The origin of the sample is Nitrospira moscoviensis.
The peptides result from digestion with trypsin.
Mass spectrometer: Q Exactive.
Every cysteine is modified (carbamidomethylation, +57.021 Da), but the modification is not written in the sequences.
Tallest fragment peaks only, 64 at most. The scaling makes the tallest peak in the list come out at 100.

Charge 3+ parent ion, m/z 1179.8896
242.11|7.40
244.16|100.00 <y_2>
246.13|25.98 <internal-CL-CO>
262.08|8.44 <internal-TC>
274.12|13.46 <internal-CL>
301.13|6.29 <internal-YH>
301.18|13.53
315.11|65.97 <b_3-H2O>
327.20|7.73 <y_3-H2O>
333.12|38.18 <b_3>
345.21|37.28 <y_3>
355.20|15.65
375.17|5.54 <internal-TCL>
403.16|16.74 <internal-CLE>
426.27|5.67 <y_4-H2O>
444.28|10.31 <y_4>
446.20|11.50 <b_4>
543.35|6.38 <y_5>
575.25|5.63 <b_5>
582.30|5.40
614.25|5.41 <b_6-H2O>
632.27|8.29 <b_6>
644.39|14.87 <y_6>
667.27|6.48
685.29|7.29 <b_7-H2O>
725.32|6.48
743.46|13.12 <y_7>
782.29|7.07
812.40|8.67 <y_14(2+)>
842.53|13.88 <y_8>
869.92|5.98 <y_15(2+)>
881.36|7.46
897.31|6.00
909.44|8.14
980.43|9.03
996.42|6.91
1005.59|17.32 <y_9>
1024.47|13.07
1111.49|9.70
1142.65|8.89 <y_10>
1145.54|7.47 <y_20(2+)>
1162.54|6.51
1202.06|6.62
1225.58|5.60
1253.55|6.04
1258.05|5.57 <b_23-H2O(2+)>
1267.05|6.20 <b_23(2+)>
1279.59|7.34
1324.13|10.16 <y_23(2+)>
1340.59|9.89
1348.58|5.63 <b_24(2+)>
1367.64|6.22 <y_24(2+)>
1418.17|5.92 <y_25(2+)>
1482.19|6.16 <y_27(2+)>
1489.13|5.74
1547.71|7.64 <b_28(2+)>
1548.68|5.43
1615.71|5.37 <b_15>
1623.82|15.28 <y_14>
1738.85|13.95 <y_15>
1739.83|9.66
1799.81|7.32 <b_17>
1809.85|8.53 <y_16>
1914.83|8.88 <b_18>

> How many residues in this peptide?
A total of 32 residues.

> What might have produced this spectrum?
ATCLEGATSPFLHDDLAN(+0.98)GTCYHYVVTVVTPK (firm, 99%)

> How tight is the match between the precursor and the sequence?
The computed m/z is 1179.8937; the error is therefore -3.5 ppm.

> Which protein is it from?
Putative NHL repeat protein (NITMOv2_1342, A0A0K2G9Z7), residues 106 to 137.